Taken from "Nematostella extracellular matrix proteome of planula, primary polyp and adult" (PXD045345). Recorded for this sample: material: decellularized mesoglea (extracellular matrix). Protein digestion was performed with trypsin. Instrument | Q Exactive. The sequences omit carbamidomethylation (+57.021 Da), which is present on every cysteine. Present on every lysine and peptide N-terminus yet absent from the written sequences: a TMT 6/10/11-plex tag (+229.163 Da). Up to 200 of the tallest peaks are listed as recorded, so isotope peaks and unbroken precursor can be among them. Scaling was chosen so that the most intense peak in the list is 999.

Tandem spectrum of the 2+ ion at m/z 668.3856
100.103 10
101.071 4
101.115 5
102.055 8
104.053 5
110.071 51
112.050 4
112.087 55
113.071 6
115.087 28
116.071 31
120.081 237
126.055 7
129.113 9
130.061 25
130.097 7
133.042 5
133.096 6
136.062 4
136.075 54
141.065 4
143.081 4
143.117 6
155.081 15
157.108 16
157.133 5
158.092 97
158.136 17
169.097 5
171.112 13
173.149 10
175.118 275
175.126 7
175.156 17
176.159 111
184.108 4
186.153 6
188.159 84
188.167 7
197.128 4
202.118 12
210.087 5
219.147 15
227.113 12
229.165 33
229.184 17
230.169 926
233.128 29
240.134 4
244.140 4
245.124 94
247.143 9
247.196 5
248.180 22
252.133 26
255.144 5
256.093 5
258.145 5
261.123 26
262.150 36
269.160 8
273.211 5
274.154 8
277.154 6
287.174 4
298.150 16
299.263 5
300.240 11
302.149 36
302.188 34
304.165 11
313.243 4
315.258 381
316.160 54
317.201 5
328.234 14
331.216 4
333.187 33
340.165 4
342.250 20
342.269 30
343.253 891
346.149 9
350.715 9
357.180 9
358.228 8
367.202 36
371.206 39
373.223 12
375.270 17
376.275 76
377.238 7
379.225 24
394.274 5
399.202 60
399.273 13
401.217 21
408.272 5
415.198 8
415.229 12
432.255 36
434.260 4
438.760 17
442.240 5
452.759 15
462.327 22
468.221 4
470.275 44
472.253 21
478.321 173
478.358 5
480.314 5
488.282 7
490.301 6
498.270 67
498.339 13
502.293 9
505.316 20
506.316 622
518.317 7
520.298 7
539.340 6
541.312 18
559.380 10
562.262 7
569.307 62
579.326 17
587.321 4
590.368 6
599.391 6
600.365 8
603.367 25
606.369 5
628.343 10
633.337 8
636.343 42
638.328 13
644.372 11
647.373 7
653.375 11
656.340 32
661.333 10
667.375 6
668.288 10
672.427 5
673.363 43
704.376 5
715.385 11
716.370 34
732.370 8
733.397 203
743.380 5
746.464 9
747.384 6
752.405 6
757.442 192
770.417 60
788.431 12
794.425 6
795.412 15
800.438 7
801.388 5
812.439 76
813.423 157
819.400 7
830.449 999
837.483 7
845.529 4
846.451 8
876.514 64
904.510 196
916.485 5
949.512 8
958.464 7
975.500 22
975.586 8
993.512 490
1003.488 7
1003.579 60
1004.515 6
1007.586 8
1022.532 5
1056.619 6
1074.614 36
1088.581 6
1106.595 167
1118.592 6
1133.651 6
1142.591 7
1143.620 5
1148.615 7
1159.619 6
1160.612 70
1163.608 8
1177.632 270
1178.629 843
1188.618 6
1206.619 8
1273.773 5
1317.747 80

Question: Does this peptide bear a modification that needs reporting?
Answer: Modifications to report: none.

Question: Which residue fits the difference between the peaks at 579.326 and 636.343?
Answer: The peaks are 57.017 apart, matching glycine (G) with residue mass 57.021.

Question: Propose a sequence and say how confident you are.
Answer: LYPPGFVASR
Confidence in the match: 99%

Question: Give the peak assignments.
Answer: 175.118 -> y1, 262.150 -> y2, 333.187 -> y3, 432.255 -> y4, 579.326 -> y5, 636.343 -> y6, 733.397 -> y7, 367.202 -> y7 2+, 830.449 -> y8, 993.512 -> y9, 343.253 -> b1, 506.316 -> b2, 603.367 -> b3, 757.442 -> b5, 904.510 -> b6, 1003.579 -> b7, 1074.614 -> b8, 157.108 -> y1-H2O, 158.092 -> y1-NH3, 244.140 -> y2-H2O, 245.124 -> y2-NH3, 316.160 -> y3-NH3, 415.229 -> y4-NH3, 715.385 -> y7-H2O, 716.370 -> y7-NH3, 812.439 -> y8-H2O, 813.423 -> y8-NH3, 975.500 -> y9-H2O, 315.258 -> a1, 478.321 -> a2, 876.514 -> a6, 975.586 -> a7, 143.117 -> internal VA-CO, 155.081 -> internal PG, 171.112 -> internal VA, 219.147 -> internal FV-CO, 233.128 -> internal YP-CO, 240.134 -> internal VAS-H2O, 247.143 -> internal FV, 252.133 -> internal PPG, 258.145 -> internal VAS, 261.123 -> internal YP, 302.149 -> internal PGF, 304.165 -> internal GFV, 399.202 -> internal PPGF, 401.217 -> internal PGFV, 415.198 -> internal YPPG, 472.253 -> internal PGFVA, 498.270 -> internal PPGFV, 569.307 -> internal PPGFVA, 112.087 -> imm(R-NH3), 120.081 -> imm(F), 129.113 -> imm(R), 136.075 -> imm(Y), 230.169 -> tag ion

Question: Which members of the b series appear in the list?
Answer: b1, b2, b3, b5, b6, b7 and b8.

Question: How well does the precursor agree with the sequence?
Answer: The expected m/z is 668.3848, making the error +1.3 ppm.

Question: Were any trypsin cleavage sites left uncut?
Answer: Count: 0.

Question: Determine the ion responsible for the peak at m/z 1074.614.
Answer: The peak at m/z 1074.614 is b8: the first 8 residues (LYPPGFVA), charge 1+.